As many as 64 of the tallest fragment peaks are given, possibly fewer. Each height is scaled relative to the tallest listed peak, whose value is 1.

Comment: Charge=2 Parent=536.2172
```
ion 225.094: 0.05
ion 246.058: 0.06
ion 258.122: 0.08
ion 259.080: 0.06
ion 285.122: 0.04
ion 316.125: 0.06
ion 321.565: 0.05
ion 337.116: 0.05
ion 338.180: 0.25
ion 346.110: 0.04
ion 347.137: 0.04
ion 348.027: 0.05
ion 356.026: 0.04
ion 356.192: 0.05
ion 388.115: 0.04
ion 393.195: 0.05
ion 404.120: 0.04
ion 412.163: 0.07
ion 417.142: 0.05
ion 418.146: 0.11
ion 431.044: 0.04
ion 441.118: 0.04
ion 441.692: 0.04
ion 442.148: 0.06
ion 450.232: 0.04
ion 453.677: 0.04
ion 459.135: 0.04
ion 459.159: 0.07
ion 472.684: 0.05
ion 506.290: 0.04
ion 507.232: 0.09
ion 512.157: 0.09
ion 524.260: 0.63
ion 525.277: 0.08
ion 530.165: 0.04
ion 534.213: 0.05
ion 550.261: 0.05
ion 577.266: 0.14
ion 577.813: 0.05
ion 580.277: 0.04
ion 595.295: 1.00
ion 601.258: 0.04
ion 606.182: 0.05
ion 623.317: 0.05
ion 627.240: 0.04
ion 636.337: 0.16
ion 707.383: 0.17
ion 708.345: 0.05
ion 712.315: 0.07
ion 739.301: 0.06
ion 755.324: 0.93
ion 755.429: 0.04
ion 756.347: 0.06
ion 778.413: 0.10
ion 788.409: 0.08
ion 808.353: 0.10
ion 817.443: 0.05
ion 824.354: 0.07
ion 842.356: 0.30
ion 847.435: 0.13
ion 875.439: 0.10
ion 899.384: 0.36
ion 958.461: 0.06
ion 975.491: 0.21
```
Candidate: GDGSC(cam)AWYR (99%)
Calculated monoisotopic mass: 1070.4240 Da; Bond coverage: 6 of 8; Order taken from the database: G1-D2, Y8-R9
Assignments: y2 at 338.18, y3 at 524.26, y4 at 595.30, y5 at 755.32, y6 at 842.36, y7 at 899.38, y3-NH3 at 507.23, b6-H2O at 530.17, int AW at 258.12

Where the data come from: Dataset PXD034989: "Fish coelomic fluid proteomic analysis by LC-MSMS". The enzyme used for digestion was trypsin. Data were collected on timsTOF Pro.